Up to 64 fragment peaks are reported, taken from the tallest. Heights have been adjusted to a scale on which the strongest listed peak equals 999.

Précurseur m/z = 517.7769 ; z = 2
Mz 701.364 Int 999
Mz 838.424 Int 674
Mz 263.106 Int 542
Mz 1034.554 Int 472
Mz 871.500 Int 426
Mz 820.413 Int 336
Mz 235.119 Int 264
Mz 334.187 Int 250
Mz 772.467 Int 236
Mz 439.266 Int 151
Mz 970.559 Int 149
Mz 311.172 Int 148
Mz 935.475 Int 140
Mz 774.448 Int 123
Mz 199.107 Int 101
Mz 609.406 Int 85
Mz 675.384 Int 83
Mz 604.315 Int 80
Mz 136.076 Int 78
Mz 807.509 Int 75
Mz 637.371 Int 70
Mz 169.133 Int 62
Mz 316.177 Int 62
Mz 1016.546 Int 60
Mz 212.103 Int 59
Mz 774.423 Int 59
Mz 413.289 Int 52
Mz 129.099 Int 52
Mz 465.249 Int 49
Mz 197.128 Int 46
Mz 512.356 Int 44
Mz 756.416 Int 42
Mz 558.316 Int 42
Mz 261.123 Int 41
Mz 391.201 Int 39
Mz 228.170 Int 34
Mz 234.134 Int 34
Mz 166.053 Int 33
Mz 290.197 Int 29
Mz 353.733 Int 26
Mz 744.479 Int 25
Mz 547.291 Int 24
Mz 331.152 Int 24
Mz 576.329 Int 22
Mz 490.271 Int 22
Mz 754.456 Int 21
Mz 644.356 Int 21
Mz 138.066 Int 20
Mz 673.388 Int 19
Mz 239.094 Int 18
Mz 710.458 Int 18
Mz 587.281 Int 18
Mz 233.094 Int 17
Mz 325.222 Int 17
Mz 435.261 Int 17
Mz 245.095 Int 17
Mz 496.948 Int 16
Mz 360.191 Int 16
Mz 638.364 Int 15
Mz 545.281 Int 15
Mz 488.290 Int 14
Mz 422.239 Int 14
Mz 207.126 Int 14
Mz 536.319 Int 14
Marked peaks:
- 166.053: y1
- 169.133: a2
- 197.128: b2
- 199.107: y2-CH4SO
- 207.126: int(PH-CO)
- 212.103: int(PN)
- 228.170: int(VK)
- 235.119: int(PH)
- 245.095: y2-H2O
- 263.106: y2
- 311.172: int(PNV)
- 316.177: b3-H2O
- 325.222: int(VKP)
- 334.187: b3
- 391.201: y3
- 439.266: int(PNVK)
- 490.271: y4
- 536.319: int(PNVKP)
- 545.281: b5
- 587.281: y5-NH3
- 604.315: y5
- 637.371: y6-CH4SO
- 644.356: b6
- 701.364: y6
- 774.423: y7-CH4SO
- 838.424: y7
- 935.475: y8
Best candidate: VPHPNVKPM[+15.9949]
Confidence in the match: 99%
PTMs: oxidation on M9
Molecular formula: C46H75N13O12S
Calculated mass: 1033.5379 Da
Share of listed intensity explained: 58%
Protein's organism: Homo sapiens
Measured neutral mass: 1033.539 Da
Order not shown by the fragments: none
Probable co-eluting peptide: YPVKKGVPM[+15.9949], 2+, precursor 517.79. Ions: b2 261.123, b3 360.191, b4 488.290, y5 547.291, y6 675.384, b7 772.467, y7 774.448

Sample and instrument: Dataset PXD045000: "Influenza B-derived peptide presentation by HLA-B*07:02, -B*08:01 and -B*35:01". Sample from Homo sapiens. The study identifies influenza B virus peptides presented by HLA-B*07:02, -B*08:01 and -B*35:01, using C1R B-lymphoblastoid cells transfected with each allele, infected with influenza B or left uninfected, and profiling HLA class I immunopeptidomes. This deposit holds the uninfected C1R.B*07:02 and C1R.B*35:01 samples, each split into 9 peptide fraction pools. Experimental condition: strain: C1R.B*35:01; material: B-lymphoblastoid cells; genotype: transfected with HLA-B*35:01; treatment: uninfected; extract: HLA class I peptides immunopurified with W6/32 antibody; fraction: pool 1. Digestion enzyme: none used. Instrument for these spectra: Q Exactive.